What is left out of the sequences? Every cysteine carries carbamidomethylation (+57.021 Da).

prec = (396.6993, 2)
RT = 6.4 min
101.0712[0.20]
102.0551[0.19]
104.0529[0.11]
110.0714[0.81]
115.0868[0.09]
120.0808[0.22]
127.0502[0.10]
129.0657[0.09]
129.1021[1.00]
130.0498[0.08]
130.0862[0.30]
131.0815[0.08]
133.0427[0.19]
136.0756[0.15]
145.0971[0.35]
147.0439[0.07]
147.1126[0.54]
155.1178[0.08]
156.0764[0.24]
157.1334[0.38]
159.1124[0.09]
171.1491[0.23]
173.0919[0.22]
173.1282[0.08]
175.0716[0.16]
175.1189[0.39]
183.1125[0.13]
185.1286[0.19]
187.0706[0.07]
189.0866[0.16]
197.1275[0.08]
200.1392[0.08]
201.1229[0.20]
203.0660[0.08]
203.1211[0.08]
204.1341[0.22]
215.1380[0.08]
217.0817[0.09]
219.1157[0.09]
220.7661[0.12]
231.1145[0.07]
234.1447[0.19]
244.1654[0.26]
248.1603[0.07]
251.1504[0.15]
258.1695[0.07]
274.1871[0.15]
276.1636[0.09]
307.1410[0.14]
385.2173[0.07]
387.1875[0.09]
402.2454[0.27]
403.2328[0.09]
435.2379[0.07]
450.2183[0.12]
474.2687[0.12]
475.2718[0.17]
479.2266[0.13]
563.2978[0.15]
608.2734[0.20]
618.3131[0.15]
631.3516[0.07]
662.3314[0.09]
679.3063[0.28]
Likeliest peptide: IAETACK, probability 0.95
Mods: only the fixed ones | Formula: C32H57N9O12S | Intensity explained: 32% | Measured neutral mass: 791.384 Da | Order not shown by the fragments: T4-A5
Matched peaks: immonium E at 102.06, y1-H2O at 129.10, y1-NH3 at 130.09, immonium C(cam) at 133.04, y1 at 147.11, a2 at 157.13, b2 at 185.13, y4-H2O²⁺ at 231.11, y2 at 307.14, y4 at 479.23, y5 at 608.27, y6 at 679.31

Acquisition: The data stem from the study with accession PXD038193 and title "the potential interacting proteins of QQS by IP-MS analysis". Sample from Arabidopsis thaliana. Experimental condition: material: anthers; time: flower stage 12-15; genotype: QQS overexpression (35S:QQS-Flag); extract: anti-FLAG immunoprecipitation. The proteins underwent trypsin digestion. Fragmentation: HCD; instrument: LTQ.